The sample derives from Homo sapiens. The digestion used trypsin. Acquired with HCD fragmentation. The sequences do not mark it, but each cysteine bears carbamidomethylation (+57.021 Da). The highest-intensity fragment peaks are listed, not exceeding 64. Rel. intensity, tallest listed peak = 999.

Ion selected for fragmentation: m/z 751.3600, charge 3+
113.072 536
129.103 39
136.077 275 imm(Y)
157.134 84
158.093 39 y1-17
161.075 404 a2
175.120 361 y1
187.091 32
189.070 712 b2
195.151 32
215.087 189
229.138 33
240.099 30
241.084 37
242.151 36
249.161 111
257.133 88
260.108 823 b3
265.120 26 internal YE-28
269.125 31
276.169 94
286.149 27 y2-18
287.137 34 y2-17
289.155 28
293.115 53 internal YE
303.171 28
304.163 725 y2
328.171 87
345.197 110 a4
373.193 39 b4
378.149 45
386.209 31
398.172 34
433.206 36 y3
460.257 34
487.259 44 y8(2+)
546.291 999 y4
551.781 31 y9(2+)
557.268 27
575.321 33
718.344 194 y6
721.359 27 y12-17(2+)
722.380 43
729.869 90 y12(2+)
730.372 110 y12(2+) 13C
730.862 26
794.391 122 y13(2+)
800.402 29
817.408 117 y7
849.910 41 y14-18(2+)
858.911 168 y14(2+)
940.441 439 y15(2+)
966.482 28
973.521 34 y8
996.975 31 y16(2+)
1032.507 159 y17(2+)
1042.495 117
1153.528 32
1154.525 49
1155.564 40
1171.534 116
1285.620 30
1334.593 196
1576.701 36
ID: GMALYEEEQVERVGDIEER [0.99]
Mods: none
Formula: C94H150N26O36S
Matched intensity: 72%
Bonds covered: 14 of 18
Protein match: Rabphilin-3A (RPH3A, Q9Y2J0)
Residues: 533-551
Measured neutral mass: 2251.058 Da
Order taken from the database: G1-M2, E8-V10, G14-D15